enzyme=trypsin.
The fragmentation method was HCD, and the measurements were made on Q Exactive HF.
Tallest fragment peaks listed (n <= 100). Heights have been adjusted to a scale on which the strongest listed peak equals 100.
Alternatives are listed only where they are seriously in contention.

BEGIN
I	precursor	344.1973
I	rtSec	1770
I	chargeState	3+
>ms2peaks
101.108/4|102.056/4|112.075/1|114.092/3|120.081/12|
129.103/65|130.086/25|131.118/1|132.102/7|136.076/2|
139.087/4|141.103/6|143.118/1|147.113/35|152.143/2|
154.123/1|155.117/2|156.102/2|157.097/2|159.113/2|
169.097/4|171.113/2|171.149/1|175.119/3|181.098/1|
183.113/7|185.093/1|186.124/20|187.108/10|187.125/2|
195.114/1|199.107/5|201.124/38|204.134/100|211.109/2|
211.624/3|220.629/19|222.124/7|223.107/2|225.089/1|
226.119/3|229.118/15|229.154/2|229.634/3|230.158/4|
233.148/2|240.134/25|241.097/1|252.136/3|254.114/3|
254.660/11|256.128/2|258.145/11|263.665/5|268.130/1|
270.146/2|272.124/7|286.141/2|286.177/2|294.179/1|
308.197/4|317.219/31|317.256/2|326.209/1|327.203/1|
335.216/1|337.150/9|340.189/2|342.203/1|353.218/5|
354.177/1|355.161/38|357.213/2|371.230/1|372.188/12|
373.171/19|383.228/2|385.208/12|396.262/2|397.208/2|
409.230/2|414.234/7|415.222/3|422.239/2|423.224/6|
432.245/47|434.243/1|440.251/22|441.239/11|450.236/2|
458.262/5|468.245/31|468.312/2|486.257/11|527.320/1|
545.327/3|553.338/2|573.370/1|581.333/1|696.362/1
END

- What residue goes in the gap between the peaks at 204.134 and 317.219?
  The peaks are 113.085 apart, matching leucine or isoleucine (L/I) with residue mass 113.084.

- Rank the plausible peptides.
  1. EKDILDLGK	0.99

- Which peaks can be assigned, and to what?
  imm(K) 101.108 | a1 102.056 | y1-H2O 129.103 | y1-NH3 130.086 | internal-LG-CO 143.118 | y1 147.113 | y3(2+) 159.113 | internal-LG 171.113 | y2-H2O 186.124 | y2-NH3 187.108 | internal-DI-CO 201.124 | y2 204.134 | internal-DI 229.118 | b2-H2O 240.134 | b2 258.145 | internal-DLG 286.141 | y3 317.219 | internal-DIL 342.203 | b3-H2O 355.161 | internal-KDI 357.213 | b3 373.171 | b7(2+) 414.234 | y4-NH3 415.222 | y4 432.245 | a4 458.262 | b4-H2O 468.245 | b4 486.257 | y5-H2O 527.320 | y5 545.327 | b5-H2O 581.333 | b6-H2O 696.362

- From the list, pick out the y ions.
  y1, y2, y3, y4 and y5.

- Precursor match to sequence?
  A theoretical m/z of 344.1975 puts the error at -0.5 ppm.

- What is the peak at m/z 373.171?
  m/z 373.171: b3, the first 3 residues (EKD), charge 1+.

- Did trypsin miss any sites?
  Yes; the enzyme missed 1, after K2.